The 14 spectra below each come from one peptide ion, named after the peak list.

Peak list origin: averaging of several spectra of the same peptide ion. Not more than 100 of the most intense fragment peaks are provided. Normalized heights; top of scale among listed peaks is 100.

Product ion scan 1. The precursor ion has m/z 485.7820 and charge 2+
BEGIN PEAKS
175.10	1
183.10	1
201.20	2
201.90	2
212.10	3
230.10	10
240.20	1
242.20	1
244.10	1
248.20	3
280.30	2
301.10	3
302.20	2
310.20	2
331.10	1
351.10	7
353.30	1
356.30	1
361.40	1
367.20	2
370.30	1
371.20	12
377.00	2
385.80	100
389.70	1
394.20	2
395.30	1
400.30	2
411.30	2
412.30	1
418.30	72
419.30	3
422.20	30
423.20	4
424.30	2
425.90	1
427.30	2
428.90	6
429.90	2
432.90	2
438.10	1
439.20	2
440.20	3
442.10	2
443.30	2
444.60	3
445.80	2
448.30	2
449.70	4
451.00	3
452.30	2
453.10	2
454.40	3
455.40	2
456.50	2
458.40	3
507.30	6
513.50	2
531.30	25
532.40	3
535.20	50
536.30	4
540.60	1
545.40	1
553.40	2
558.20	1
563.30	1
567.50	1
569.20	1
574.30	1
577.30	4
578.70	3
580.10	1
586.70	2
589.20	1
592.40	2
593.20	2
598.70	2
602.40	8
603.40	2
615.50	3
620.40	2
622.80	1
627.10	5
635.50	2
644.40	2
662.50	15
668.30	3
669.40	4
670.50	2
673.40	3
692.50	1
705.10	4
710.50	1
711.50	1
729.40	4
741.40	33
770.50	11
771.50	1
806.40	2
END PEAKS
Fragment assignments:
ion	m/z
y2-H2O	230.10
y2	248.20
b4-H2O	351.10
y8++	385.80
y4	418.30
y4 M+1	419.30
b5-H2O	422.20
b5-H2O M+1	423.20
b5	440.20
y5	531.30
y5 M+1	532.40
b6-H2O	535.20
b6-H2O M+1	536.30
b7-H2O	592.40
y6	602.40
y6 M+1	603.40
y7	673.40
y8	770.50
y8 M+1	771.50
b9-H2O	806.40
Candidate sequences:
1. EAPAAIGLTK 0.99
Theoretical neutral mass: 969.5495 Da
Matched intensity: 61%
Protein match: Translation machinery-associated protein 20 (tma20, P87313)
Residues the ladder does not order: E1-A2, G7-L8, T9-K10

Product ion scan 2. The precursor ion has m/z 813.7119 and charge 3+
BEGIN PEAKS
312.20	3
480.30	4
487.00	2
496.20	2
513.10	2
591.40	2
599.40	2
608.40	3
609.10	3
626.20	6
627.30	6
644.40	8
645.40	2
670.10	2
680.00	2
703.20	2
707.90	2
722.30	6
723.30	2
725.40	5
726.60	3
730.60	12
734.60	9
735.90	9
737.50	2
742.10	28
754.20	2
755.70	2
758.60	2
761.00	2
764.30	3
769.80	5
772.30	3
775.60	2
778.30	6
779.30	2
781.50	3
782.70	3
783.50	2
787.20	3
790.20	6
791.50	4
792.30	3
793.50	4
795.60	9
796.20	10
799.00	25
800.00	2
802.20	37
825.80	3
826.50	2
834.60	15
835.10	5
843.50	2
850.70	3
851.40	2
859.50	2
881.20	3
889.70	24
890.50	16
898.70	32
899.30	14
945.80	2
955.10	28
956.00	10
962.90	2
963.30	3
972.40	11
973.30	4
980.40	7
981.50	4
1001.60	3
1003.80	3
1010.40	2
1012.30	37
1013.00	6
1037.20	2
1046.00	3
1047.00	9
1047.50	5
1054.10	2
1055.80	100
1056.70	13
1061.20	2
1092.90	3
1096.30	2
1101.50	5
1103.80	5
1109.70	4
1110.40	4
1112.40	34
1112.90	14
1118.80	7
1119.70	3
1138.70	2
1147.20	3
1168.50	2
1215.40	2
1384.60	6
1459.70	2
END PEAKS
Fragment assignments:
ion	m/z
y4	480.30
b6	644.40
b6 M+1	645.40
y6	722.30
y6 M+1	723.30
y12++	730.60
b13++	734.60
y19-H2O+++	735.90
y19+++	742.10
b7	772.30
y13++	799.00
y14++	834.60
b8	843.50
b15++	859.50
y15-H2O++ or y15-NH3++	889.70
y15++	898.70
y16++	955.10
y8	972.40
y8 M+1	973.30
y17++	1012.30
b18++	1054.10
y18++	1055.80
y9	1101.50
y19++	1112.40
y10	1215.40
y12	1459.70
Candidate sequences:
1. DTLSNIQAHPFNEYSNQFEGK 0.99
Theoretical neutral mass: 2438.1139 Da
Matched intensity: 55%
Protein match: Signal peptidase complex subunit 3 (spc3, Q10259)
Residues the ladder does not order: D1-T2, P10-F11, Y14-S15, N16-Q17, E19-K21

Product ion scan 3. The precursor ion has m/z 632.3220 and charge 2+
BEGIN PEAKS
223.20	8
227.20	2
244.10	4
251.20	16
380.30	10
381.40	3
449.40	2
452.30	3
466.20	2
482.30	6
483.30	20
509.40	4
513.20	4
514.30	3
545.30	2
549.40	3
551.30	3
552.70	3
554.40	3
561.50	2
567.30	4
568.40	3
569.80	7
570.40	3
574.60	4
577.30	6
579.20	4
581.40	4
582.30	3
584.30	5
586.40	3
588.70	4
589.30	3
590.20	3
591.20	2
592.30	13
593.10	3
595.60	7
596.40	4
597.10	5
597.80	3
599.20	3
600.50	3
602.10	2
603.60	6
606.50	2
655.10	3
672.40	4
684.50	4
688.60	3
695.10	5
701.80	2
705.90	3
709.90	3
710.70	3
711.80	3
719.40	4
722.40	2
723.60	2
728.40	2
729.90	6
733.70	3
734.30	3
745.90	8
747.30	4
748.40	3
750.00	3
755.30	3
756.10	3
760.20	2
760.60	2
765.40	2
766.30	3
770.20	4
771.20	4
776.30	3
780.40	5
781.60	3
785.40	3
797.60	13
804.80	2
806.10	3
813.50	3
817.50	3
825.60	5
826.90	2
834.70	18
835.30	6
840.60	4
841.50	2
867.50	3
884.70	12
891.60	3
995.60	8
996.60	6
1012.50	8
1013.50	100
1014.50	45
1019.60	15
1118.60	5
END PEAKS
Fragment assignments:
ion	m/z
a2	223.20
b2	251.20
b3	380.30
b3 M+1	381.40
b4-H2O	449.40
y5	684.50
y6	797.60
y7	884.70
y8-H2O	995.60
y8	1013.50
y8 M+1	1014.50
Candidate sequences:
1. IHESIDQFFK 0.98
Theoretical neutral mass: 1262.6295 Da
Matched intensity: 38%
Protein match: Hydroxamate-type ferrichrome siderophore peptide synthetase (sib1, Q9P7T1)
Residues the ladder does not order: I1-H2, D6-K10

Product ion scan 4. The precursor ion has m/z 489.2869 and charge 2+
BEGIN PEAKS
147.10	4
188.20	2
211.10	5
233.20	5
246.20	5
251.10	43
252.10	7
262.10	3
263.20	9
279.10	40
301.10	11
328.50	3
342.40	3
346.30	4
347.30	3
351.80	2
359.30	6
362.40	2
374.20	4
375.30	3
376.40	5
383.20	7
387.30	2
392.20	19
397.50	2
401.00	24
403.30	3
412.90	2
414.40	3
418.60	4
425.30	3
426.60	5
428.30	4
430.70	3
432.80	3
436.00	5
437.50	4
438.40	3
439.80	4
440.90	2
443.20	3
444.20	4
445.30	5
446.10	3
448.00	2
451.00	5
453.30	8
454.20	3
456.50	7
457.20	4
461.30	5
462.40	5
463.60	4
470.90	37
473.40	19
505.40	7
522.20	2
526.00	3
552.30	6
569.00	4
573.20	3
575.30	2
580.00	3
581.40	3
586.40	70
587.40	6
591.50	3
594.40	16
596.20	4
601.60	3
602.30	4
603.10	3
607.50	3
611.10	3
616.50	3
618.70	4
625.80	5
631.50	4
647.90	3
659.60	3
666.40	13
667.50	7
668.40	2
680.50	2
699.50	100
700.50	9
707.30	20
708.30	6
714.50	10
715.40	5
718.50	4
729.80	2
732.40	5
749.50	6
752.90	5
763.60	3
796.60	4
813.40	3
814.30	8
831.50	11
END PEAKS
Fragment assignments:
ion	m/z
y1	147.10
y2	246.20
a2	251.10
b2	279.10
y3	359.30
b3-H2O	374.20
b3	392.20
y4	473.40
y5	586.40
y5 M+1	587.40
b5-NH3	602.30
y6	699.50
y6 M+1	700.50
b6-H2O	714.50
b6	732.40
b7	831.50
Candidate sequences:
1. DYLLNLVK 0.99
Theoretical neutral mass: 976.5593 Da
Matched intensity: 46%
Protein match: Helicase sen1 (sen1, Q92355)
Residues the ladder does not order: D1-Y2

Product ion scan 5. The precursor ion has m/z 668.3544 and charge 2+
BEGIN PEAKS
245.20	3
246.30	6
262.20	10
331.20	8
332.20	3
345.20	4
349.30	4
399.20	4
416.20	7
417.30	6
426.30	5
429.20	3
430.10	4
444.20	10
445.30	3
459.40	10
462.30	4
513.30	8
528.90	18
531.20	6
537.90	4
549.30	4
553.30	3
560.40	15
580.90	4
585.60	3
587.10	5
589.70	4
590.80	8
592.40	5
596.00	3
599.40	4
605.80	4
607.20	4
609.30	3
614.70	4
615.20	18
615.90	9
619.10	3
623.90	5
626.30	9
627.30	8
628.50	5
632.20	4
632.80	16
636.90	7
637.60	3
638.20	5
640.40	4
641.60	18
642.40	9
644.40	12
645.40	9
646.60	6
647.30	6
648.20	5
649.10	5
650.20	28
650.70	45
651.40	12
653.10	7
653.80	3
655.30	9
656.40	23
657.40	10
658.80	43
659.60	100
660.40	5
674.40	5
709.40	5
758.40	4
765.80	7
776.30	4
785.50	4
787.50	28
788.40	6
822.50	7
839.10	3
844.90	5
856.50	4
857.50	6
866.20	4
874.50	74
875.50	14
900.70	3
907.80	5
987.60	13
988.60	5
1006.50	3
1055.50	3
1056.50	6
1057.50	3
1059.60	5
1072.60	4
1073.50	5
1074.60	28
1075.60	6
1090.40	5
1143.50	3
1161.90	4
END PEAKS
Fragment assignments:
ion	m/z
b2-NH3	245.20
y2	246.30
b2	262.20
b3-H2O	331.20
y3	345.20
b3	349.30
b4-H2O	444.20
y4	459.40
b4	462.30
y10-H2O++	528.90
b5	549.30
y5	560.40
b6-H2O	644.40
y6-H2O	656.40
p-H2O++	659.60
y6	674.40
b7-H2O	758.40
y7	787.50
y7 M+1	788.40
y8-H2O	856.50
y8-NH3	857.50
y8	874.50
y8 M+1	875.50
y9	987.60
y9 M+1	988.60
b10-H2O	1072.60
y10	1074.60
y10 M+1	1075.60
Candidate sequences:
1. FNSLSINTNVAR 0.99
Theoretical neutral mass: 1334.6943 Da
Matched intensity: 46%
Protein match: Cell wall integrity protein scw1 (scw1, O74452)
Residues the ladder does not order: F1-N2, A11-R12

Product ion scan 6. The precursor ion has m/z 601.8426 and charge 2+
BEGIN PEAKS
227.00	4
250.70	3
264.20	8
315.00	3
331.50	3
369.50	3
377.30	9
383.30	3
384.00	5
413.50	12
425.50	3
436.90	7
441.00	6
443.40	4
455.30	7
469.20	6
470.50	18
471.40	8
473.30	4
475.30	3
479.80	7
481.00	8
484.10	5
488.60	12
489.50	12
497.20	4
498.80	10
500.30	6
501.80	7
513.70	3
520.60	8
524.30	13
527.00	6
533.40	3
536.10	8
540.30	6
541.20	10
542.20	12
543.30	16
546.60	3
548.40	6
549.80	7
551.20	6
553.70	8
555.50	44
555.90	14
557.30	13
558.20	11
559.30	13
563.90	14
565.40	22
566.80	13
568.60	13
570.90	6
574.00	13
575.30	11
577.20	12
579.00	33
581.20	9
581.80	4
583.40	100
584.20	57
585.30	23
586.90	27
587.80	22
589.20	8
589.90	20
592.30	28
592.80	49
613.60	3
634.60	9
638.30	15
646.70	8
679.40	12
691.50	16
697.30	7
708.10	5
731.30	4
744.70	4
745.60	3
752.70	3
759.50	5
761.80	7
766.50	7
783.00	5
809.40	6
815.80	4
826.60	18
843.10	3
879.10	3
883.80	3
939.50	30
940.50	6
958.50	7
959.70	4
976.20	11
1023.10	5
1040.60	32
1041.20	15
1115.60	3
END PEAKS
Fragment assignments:
ion	m/z
y3	264.20
y4	377.30
y5	524.30
b5-NH3	548.40
b5	565.40
p-H2O++	592.80
y6	638.30
b6	679.40
b7-NH3	809.40
b7	826.60
b8	939.50
b8 M+1	940.50
y9-H2O	958.50
b9	1040.60
Candidate sequences:
1. IIPLQNFLTSG 0.99
Theoretical neutral mass: 1201.6707 Da
Matched intensity: 20%
Protein match: Uncharacterized protein C18B5.09c (SPCC18B5.09c, Q9USL2)
Residues the ladder does not order: I1-Q5, S10-G11

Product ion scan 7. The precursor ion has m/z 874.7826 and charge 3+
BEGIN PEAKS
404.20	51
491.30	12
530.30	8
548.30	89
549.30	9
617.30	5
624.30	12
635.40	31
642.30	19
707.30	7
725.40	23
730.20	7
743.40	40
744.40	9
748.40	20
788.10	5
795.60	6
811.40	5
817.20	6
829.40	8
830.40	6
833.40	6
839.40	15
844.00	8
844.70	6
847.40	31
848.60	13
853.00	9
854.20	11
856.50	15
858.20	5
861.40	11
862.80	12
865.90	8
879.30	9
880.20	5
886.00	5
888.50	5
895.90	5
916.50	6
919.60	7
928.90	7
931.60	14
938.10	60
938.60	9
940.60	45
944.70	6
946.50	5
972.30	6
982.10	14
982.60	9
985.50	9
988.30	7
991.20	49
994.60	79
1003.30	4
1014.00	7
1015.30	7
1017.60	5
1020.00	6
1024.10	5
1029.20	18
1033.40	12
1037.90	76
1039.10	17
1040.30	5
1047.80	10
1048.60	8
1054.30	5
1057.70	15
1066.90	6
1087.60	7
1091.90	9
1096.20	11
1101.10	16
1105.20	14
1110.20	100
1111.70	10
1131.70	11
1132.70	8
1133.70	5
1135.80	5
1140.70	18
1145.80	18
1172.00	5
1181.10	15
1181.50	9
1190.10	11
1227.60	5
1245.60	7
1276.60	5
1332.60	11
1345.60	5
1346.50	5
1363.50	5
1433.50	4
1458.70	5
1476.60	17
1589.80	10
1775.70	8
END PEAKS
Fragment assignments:
ion	m/z
y3	404.20
y4	491.30
y5-H2O	530.30
y5	548.30
y5 M+1	549.30
y6-H2O	617.30
b7-H2O	624.30
y6	635.40
b7	642.30
b8-H2O	725.40
b8	743.40
b8 M+1	744.40
y7	748.40
b16++	795.60
y8-H2O	829.40
b17++	839.40
y8	847.40
y8 M+1	848.60
b18++	888.50
y18-H2O++	931.60
b19++	938.10
y18++	940.60
y9	946.50
y19-H2O++	982.10
b10-H2O or b20-H2O++	985.50
y19++	991.20
b20++	994.60
b21-H2O++	1029.20
y10	1033.40
b21++	1037.90
y20++	1047.80
b22-H2O++	1057.70
y21-H2O++	1096.20
b23-H2O++	1101.10
y21++	1105.20
b23++	1110.20
y22-H2O++	1131.70
y22++	1140.70
b24-H2O++ or y23-H2O++	1181.10
y23++ or b24++	1190.10
b13	1276.60
b14-H2O	1345.60
b14	1363.50
b15-H2O	1458.70
b15	1476.60
b16	1589.80
Candidate sequences:
1. ATAVADLTPYSDASLLSVVISGSC(cam)PK 0.99
Theoretical neutral mass: 2621.3258 Da
Matched intensity: 73%
Protein match: Cytochrome b-c1 complex subunit 2, mitochondrial (qcr2, P78761)
Residues the ladder does not order: A1-V4, P9-A13, C24-K26

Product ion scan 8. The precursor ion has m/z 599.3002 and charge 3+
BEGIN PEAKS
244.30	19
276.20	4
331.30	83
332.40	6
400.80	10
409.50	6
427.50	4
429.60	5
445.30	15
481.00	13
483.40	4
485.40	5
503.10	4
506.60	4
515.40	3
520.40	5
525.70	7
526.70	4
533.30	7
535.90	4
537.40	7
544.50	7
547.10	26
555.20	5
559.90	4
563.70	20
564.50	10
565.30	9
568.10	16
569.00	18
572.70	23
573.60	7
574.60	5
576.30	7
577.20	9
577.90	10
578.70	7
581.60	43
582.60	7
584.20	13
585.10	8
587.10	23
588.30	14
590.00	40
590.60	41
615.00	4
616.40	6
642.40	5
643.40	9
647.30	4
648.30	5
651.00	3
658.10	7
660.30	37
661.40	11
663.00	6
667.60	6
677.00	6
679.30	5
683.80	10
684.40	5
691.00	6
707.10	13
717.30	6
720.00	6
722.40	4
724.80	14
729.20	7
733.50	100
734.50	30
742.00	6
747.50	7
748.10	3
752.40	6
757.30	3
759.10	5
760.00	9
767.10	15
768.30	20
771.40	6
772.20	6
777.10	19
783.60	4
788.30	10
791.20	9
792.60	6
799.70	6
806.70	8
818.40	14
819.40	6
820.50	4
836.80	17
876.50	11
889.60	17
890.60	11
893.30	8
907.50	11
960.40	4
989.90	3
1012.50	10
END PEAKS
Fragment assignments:
ion	m/z
y2	244.30
y3	331.30
b8-H2O++	400.80
b9++ or y8-H2O++	445.30
b10++ or y9-H2O++	481.00
y11++	569.00
b6-NH3	643.40
b6	660.30
b6 M+1	661.40
b13++	683.80
y6	722.40
b14++	733.50
b7	747.50
b15++	777.10
b8	818.40
b8 M+1	819.40
b9	889.60
b9 M+1	890.60
y8	907.50
Candidate sequences:
1. FVNDAISAAANEYVSPK 0.99
Theoretical neutral mass: 1794.8788 Da
Matched intensity: 36%
Protein match: Meiotically up-regulated gene 190 protein (mug190, Q9USG8)
Residues the ladder does not order: F1-I6, A10-N11, E12-Y13, P16-K17

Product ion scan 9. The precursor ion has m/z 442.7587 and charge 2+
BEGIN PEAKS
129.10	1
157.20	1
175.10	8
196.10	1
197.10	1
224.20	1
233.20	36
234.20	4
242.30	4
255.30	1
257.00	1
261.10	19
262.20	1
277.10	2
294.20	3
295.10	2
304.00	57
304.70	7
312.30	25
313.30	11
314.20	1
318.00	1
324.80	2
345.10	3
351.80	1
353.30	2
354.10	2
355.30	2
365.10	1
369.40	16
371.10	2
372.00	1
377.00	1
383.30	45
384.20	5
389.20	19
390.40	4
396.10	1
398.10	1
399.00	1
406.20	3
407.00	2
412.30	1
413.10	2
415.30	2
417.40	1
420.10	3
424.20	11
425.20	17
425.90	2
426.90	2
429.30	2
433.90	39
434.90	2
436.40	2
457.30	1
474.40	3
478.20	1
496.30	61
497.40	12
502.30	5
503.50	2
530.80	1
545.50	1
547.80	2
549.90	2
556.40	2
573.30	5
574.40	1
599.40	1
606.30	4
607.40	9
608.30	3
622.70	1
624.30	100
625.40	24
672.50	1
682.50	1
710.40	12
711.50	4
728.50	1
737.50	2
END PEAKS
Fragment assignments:
ion	m/z
y1	175.10
a2	233.20
b2	261.10
y2-H2O	294.20
y2	312.30
y6++	369.40
y3	383.30
y3 M+1	384.20
b3	389.20
b3 M+1	390.40
p-H2O++	433.90
y4	496.30
y4 M+1	497.40
b4	502.30
b5-NH3	556.40
b5	573.30
b5 M+1	574.40
y5-H2O	606.30
y5-NH3	607.40
y5-NH3 M+1	608.30
y5	624.30
y5 M+1	625.40
b6	710.40
b6 M+1	711.50
Candidate sequences:
1. FLQLAHR 0.99
Theoretical neutral mass: 883.5028 Da
Matched intensity: 70%
Protein match: Large ribosomal subunit protein eL38B (rpl3802, Q09900)
Residues the ladder does not order: none

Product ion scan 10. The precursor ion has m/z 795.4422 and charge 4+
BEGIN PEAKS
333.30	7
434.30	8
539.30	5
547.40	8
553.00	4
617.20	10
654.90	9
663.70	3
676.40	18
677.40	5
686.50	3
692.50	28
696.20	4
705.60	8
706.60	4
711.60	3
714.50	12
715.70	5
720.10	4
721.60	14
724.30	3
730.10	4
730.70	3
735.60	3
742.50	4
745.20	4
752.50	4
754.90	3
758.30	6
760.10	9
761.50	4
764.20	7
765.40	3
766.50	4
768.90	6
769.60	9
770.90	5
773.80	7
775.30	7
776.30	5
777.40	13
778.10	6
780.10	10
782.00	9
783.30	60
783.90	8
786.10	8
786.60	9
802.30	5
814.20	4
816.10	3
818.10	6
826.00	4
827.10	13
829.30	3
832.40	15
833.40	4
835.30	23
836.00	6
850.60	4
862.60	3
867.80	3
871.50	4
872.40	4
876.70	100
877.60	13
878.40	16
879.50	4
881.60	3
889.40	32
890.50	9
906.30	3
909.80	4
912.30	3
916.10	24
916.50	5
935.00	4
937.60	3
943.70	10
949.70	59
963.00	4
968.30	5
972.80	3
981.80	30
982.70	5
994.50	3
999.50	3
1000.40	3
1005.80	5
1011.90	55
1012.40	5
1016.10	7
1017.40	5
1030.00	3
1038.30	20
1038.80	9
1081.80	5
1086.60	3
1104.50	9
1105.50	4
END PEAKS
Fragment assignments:
ion	m/z
y4	434.30
y5	547.40
b19+++	617.20
b20+++	654.90
y6	676.40
b21+++ or y21-H2O+++	692.50
y14++	714.50
b22+++	721.60
y24+++	769.60
y7	775.30
b24+++	783.30
b17++	827.10
y8	832.40
y8 M+1	833.40
b18++	876.70
b27+++	878.40
y9	889.40
y9 M+1	890.50
b19-H2O++ or b28+++	916.10
b29+++	949.70
b20++	981.80
b31+++	1011.90
y10	1017.40
b21++ or y21-H2O++	1038.30
y11	1104.50
y11 M+1	1105.50
Candidate sequences:
1. AELLHIPVVGGHSGATIVPLLSQGGVELTGEK 0.99
Theoretical neutral mass: 3177.7398 Da
Matched intensity: 60%
Protein match: Malate dehydrogenase, mitochondrial (MDH1, Q9Y7R8)
Residues the ladder does not order: A1-V8, V9-I17, G30-E31

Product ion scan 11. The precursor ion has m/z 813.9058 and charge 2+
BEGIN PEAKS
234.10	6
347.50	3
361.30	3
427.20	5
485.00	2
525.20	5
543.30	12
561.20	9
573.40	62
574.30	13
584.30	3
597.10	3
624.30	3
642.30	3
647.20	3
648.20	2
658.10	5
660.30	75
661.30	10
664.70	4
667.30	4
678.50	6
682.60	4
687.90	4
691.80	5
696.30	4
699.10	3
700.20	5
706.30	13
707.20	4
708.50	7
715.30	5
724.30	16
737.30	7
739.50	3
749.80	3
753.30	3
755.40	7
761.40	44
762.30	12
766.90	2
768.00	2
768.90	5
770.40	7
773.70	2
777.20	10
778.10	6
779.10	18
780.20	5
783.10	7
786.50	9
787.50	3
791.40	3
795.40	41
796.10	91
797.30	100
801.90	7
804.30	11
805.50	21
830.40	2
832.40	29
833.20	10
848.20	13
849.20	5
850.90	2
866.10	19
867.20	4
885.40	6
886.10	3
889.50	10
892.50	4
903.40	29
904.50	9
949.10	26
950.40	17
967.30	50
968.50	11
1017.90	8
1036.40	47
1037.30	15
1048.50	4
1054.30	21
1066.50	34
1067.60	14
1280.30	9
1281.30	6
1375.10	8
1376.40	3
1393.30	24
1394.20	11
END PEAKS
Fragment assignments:
ion	m/z
y2	234.10
b4	361.30
b6-H2O	543.30
b6	561.20
y5	573.40
y5 M+1	574.30
y6-H2O	642.30
y6	660.30
y6 M+1	661.30
a7	696.30
b7-H2O	706.30
b7-H2O M+1	707.20
b7	724.30
y14++	749.80
y7	761.40
y7 M+1	762.30
b8-H2O	777.20
b8-H2O M+1	778.10
b8	795.40
y8	832.40
y9-H2O	885.40
y9	903.40
y9 M+1	904.50
b10	967.30
b11-H2O	1036.40
b11-H2O M+1	1037.30
y10-H2O	1048.50
b11	1054.30
y10	1066.50
y10 M+1	1067.60
b13	1280.30
b13 M+1	1281.30
Candidate sequences:
1. GAMTSLYAATSPEISK 0.99
Theoretical neutral mass: 1625.7971 Da
Matched intensity: 52%
Protein match: Uncharacterized oxidoreductase C736.13 (SPCC736.13, O74959)
Residues the ladder does not order: G1-A2, M3-T4, S5-L6, P12-E13, S15-K16

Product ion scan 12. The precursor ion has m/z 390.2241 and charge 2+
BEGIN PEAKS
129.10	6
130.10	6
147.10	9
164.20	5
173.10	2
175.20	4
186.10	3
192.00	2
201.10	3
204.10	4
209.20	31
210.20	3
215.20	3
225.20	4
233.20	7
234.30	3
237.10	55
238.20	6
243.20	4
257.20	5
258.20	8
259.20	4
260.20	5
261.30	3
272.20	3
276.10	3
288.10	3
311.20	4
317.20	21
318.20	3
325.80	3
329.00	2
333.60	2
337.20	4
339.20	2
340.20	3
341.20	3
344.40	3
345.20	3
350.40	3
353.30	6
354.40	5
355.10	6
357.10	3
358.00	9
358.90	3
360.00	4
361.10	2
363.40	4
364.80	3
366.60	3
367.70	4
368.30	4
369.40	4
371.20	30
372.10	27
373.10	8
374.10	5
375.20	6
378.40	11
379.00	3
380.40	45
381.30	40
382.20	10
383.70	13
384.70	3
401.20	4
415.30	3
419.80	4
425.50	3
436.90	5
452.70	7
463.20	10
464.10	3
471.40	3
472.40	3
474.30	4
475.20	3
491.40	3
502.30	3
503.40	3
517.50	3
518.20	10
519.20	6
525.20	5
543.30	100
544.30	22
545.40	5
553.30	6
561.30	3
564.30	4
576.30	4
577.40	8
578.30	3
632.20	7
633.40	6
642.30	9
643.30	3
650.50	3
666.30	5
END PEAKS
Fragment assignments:
ion	m/z
y1	147.10
y2	204.10
a2	209.20
b2	237.10
y3	317.20
b4	463.20
b4 M+1	464.10
y5	543.30
y5 M+1	544.30
b5	576.30
y6	642.30
y6 M+1	643.30
Candidate sequences:
1. HVPEIGK 0.90
Theoretical neutral mass: 778.4337 Da
Matched intensity: 35%
Residues the ladder does not order: P3-E4

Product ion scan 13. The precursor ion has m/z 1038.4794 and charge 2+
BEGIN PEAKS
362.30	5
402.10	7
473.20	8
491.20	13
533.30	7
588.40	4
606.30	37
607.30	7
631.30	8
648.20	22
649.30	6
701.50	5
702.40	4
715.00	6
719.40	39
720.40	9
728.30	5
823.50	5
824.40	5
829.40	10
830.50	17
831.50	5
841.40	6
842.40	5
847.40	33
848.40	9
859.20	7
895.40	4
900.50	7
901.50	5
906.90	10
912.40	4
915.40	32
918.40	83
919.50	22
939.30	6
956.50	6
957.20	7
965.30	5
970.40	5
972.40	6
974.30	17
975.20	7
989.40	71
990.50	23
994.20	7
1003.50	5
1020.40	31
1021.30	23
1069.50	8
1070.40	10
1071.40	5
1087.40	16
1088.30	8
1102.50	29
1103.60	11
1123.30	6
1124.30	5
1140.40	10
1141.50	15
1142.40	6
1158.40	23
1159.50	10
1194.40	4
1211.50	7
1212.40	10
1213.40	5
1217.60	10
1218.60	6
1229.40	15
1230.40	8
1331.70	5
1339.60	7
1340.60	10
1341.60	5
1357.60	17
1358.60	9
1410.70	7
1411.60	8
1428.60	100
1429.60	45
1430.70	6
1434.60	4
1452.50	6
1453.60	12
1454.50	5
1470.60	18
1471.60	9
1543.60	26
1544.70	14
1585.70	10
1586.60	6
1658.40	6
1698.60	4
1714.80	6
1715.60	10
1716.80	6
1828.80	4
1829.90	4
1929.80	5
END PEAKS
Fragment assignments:
ion	m/z
y4-H2O	473.20
y4	491.20
b5	533.30
y5	606.30
y5 M+1	607.30
b6-NH3	631.30
b6	648.20
b6 M+1	649.30
y6	719.40
y6 M+1	720.40
b7-NH3	728.30
y7-H2O	829.40
b8-H2O	841.40
y7	847.40
y7 M+1	848.40
b8	859.20
y17++	915.40
y8	918.40
y8 M+1	919.50
b9-NH3	957.20
y9-NH3	972.40
b9	974.30
b9 M+1	975.20
y9	989.40
y9 M+1	990.50
b10-H2O	1069.50
b10-NH3	1070.40
b10-NH3 M+1	1071.40
b10	1087.40
b10 M+1	1088.30
y10	1102.50
y10 M+1	1103.60
b11-H2O	1140.40
b11-NH3	1141.50
b11-NH3 M+1	1142.40
b11	1158.40
b11 M+1	1159.50
b12-H2O	1211.50
b12-NH3	1212.40
b12-NH3 M+1	1213.40
y11	1217.60
y11 M+1	1218.60
b12	1229.40
b12 M+1	1230.40
y12	1331.70
b13-H2O	1339.60
b13-NH3	1340.60
b13-NH3 M+1	1341.60
b13	1357.60
b13 M+1	1358.60
y13-H2O	1410.70
y13-NH3	1411.60
y13	1428.60
y13 M+1	1429.60
b14-NH3	1453.60
b14-NH3 M+1	1454.50
b14	1470.60
b14 M+1	1471.60
y14	1543.60
y14 M+1	1544.70
b15	1585.70
b15 M+1	1586.60
y16-NH3	1698.60
b16	1714.80
y16	1715.60
b17	1828.80
b17 M+1	1829.90
b18	1929.80
Candidate sequences:
1. FVNGDDPNDLAAQIDENTK 0.99
Theoretical neutral mass: 2074.9443 Da
Matched intensity: 82%
Protein match: Homocysteine synthase (met17, O13326)
Residues the ladder does not order: F1-V2, G4-D5

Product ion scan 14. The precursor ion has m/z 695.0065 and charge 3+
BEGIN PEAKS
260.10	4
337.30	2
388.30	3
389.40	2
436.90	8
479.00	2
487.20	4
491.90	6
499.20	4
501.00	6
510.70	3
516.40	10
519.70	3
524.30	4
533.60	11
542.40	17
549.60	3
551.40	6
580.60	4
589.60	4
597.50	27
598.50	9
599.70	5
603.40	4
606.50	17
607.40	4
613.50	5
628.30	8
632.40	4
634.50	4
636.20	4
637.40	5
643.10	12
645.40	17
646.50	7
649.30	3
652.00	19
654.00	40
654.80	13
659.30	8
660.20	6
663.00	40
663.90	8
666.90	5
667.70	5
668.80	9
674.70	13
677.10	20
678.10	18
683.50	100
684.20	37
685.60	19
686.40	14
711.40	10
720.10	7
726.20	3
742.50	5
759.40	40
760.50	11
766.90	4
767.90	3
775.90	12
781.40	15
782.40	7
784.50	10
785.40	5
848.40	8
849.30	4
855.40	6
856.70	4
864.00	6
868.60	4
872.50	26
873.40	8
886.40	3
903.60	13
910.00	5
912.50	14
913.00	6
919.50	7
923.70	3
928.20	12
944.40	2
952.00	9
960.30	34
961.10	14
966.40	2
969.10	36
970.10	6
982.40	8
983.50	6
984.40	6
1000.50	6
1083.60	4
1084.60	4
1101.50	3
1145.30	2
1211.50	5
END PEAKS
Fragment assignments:
ion	m/z
y2	260.10
y3	388.30
y4	516.40
b10-H2O++ or b10-NH3++	533.60
b10++ or y9-H2O++	542.40
y9++	551.40
b11-H2O++	597.50
b11++	606.50
y5-NH3	628.30
y11-H2O++	643.10
y5	645.40
y5 M+1	646.50
y11++	652.00
b12-H2O++	654.00
b12++	663.00
y6	759.40
y6 M+1	760.50
b7	781.40
b7 M+1	782.40
b14++	784.50
b15++	848.40
y7	872.50
y7 M+1	873.40
b16-H2O++	903.60
b16++	912.50
y16++	928.20
b17-H2O++	960.30
b17++	969.10
b9	982.40
y8	1000.50
y9	1101.50
b11	1211.50
Candidate sequences:
1. DIESHAQSNTQLNEQQLK 0.99
Theoretical neutral mass: 2081.9978 Da
Matched intensity: 48%
Protein match: Chromatin-remodeling ATPase INO80 (ino80, O14148)
Residues the ladder does not order: D1-I2, E3-Q7, S8-N9

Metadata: Species: Schizosaccharomyces pombe. The data were collected using CID fragmentation. Fragment tolerance: 0.5 m/z.